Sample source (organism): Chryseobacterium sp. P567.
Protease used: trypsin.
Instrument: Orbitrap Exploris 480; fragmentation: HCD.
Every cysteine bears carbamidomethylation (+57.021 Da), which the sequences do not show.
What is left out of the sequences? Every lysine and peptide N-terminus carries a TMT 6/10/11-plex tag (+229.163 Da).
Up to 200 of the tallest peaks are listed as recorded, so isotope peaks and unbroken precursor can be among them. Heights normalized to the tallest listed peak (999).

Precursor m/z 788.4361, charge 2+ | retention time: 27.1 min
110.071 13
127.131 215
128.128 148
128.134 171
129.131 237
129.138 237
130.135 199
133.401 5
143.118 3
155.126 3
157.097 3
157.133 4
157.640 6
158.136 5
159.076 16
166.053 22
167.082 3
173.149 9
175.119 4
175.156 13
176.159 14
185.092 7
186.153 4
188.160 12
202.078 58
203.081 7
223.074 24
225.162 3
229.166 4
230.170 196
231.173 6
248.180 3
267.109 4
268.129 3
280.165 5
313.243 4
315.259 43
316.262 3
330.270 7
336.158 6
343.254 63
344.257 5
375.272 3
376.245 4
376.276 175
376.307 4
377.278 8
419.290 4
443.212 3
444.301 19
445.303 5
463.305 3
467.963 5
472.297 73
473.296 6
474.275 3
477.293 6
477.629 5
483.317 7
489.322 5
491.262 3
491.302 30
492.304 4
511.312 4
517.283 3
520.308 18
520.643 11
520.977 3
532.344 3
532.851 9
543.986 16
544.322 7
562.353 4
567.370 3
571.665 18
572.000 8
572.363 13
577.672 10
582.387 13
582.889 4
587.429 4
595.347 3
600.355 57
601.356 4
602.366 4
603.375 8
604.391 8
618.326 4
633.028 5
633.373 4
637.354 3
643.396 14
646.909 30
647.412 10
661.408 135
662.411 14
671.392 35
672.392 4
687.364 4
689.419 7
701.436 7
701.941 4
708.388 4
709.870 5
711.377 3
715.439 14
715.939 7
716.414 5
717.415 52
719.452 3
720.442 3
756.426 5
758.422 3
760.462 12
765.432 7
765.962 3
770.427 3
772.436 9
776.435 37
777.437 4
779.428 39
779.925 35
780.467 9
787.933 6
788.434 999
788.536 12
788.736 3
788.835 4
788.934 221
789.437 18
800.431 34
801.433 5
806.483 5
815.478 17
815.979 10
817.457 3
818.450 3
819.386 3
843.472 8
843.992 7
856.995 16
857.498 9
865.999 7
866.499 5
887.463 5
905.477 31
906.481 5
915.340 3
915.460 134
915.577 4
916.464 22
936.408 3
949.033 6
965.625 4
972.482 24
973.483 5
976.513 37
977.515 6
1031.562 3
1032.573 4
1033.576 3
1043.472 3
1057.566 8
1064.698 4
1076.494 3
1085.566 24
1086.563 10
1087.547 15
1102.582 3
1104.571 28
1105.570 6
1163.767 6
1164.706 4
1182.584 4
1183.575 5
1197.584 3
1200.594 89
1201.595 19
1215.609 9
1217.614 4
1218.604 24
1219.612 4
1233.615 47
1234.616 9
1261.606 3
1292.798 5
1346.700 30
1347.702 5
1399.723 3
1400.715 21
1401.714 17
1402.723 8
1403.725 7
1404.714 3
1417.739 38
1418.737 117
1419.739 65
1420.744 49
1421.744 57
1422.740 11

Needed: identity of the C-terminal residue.
K (lysine).

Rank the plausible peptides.
LEQAEN[+0.9840]GLDK
Probability: 99%
Close rivals: none close

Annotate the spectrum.
127.131 (reporter), 128.128 (reporter), 128.134 (reporter), 129.131 (reporter), 129.138 (reporter), 130.135 (reporter), 230.170 (tag ion), 231.173 (tag ion 13C), 315.259 (a1), 316.262 (a1 13C), 343.254 (b1), 344.257 (b1 13C), 376.276 (y1), 377.278 (y1 13C), 444.301 (a2), 445.303 (a2 13C), 472.297 (b2), 473.296 (b2 13C), 474.275 (y2-NH3), 491.302 (y2), 492.304 (y2 13C), 572.363 (a3), 600.355 (b3), 601.356 (b3 13C), 604.391 (y3), 643.396 (y4-H2O), 661.408 (y4), 662.411 (y4 13C), 671.392 (b4), 672.392 (b4 13C), 758.422 (y5-H2O), 772.436 (a5), 776.435 (y5), 777.437 (y5 13C), 779.428 (precursor-H2O 2+), 779.925 (precursor-H2O 2+ 13C), 788.434 (precursor 2+), 800.431 (b5), 801.433 (b5 13C), 887.463 (y6-H2O), 905.477 (y6), 906.481 (y6 13C), 915.460 (b6), 916.464 (b6 13C), 972.482 (b7), 973.483 (b7 13C), 976.513 (y7), 977.515 (y7 13C), 1057.566 (a8), 1085.566 (b8), 1086.563 (b8 13C), 1087.547 (y8-NH3), 1104.571 (y8), 1105.570 (y8 13C), 1182.584 (b9-H2O), 1183.575 (b9-NH3), 1200.594 (b9), 1201.595 (b9 13C), 1215.609 (y9-H2O), 1233.615 (y9), 1234.616 (y9 13C)

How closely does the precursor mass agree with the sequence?
m/z (calc) = 788.4352; error = +1.2 ppm.

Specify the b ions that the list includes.
b1, b2, b3, b4, b5, b6, b7, b8 and b9.

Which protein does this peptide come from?
Cell division protein FtsZ (ftsZ, A0ABN7CFP0, Chryseobacterium gambrini), residues 152 to 161; it is shared, with other genes numbering 1.